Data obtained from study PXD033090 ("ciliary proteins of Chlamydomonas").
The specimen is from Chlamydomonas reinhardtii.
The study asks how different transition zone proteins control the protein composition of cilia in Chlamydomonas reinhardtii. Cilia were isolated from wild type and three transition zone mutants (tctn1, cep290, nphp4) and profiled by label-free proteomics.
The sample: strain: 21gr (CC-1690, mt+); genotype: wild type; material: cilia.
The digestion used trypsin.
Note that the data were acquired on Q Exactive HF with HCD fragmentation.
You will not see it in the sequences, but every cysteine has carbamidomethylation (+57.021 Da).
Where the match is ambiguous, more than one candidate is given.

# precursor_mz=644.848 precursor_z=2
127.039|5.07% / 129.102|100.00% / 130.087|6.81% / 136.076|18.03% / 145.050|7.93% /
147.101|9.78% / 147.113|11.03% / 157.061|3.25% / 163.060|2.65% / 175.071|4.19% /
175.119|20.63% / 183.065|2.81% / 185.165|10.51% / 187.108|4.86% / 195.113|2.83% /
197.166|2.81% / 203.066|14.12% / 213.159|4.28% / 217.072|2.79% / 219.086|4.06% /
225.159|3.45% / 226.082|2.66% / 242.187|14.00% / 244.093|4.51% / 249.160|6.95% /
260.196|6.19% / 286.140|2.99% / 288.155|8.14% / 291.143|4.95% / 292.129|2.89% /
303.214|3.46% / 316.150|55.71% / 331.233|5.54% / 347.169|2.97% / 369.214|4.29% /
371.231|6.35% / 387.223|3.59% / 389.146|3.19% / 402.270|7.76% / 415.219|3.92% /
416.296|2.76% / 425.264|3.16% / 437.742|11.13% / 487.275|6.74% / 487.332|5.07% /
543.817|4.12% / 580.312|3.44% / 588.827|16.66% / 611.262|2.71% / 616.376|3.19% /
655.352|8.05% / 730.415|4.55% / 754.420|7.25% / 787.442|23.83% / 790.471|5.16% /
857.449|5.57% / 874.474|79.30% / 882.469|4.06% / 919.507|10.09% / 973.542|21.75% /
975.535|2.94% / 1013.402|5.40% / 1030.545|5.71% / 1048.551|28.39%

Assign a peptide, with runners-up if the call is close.
SDLVSGNEALKR
How sure: 0.99

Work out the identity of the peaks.
y1	175.119
y2	303.214
y3	416.296
y4	487.332
y5	616.376
y6	730.415
y7	787.442
y8	874.474
y8++	437.742
y9	973.542
y9++	487.275
y10++	543.817
b2	203.066
b3	316.150
b4	415.219
y8-NH3	857.449
a2	175.071
a3	288.155
a4	387.223
internal LV-CO	185.165
internal VS	187.108
internal LV	213.159
internal NE-H2O	226.082
internal NE	244.093
Likely also present: LKEESTTVAALK (2+), giving y1 147.113, b2 242.187, y2 260.196, y3 331.233, b3 371.231, y4 402.270, y8 790.471, y9 919.507, b10 1030.545, y10 1048.551